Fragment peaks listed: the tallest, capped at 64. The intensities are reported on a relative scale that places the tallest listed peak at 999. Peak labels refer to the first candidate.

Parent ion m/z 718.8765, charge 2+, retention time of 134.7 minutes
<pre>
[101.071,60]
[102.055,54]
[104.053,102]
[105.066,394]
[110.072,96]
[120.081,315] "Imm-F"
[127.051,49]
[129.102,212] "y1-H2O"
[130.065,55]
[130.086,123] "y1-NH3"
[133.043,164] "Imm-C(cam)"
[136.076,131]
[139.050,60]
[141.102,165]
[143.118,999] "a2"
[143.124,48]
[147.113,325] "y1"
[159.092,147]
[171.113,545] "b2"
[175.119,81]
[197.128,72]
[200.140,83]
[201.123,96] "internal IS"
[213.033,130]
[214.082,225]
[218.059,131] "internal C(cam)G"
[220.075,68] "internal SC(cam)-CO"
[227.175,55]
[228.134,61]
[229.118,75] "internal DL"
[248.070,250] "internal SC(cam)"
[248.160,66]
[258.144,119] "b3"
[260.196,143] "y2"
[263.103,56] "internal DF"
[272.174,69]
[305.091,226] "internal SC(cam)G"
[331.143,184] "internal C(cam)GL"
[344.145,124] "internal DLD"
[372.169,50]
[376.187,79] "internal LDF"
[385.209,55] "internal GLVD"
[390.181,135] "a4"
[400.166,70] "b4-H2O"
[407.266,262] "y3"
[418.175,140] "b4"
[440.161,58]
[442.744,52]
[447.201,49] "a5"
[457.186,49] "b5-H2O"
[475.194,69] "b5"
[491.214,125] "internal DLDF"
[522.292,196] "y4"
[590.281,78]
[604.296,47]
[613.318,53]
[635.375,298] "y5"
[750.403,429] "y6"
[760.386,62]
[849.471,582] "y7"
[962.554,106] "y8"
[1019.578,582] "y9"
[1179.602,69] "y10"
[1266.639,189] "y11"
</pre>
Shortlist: {"GISC(cam)GLVDLDFLK": "99%"}
Chemical formula: C64H105N15O20S; Monoisotopic mass: 1435.7381 Da; Mass error: +0.2 ppm; Cleavages seen: 11 of 12; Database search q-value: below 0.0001; Taxon: Dicentrarchus labrax; Observed mass: 1435.738 Da

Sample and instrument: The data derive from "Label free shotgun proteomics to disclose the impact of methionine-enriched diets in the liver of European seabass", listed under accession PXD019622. Sampled organism(s): Dicentrarchus labrax. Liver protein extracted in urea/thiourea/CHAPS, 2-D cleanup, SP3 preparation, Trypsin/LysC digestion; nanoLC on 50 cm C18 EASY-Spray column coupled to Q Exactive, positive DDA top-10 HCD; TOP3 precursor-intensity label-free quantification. The sample: material: liver; time: 85 days of feeding. Peptides were generated by digestion with trypsin. Spectrometer: Q Exactive.